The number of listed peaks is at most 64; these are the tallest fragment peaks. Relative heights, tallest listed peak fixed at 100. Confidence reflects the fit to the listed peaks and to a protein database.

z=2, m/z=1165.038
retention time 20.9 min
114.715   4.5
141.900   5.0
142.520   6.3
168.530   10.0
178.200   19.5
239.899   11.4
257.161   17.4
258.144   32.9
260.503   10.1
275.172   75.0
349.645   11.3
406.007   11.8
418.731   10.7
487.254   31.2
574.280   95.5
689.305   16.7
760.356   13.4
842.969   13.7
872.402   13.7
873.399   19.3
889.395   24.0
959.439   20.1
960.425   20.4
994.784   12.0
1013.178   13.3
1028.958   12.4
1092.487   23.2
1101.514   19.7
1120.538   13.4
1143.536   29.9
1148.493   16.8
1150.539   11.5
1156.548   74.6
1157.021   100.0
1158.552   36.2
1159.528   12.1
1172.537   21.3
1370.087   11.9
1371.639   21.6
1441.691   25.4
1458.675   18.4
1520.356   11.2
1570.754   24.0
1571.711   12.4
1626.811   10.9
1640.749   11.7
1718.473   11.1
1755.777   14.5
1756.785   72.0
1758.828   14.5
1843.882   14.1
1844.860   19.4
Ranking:
- AC[+57.0215]RSPTAQSPTPSVEADSPDQK: strong
PTMs: carbamidomethylation on C2 | Elemental formula: C94H153N29O38S | Explained intensity: 40% | Cleavages seen: 9 of 21 | Neutral mass: 2328.061 Da
Peak labels:
y5+	574.280
y2+	275.172
prec-NH3++	1156.548
y2-NH3+	258.144
y4+	487.254
y8+	889.395
y11+	1172.537
b9+	959.439
y2-H2O+	257.161
y6+	689.305
b17+	1755.777
b8+	872.402
y21-H2O++	1120.538
y7+	760.356
b16+	1640.749

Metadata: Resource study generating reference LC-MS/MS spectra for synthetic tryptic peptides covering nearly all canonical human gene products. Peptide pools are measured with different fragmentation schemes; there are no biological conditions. Conditions of this sample: run type: standard. For these spectra the fragmentation method was HCD. Material: synthetic peptides.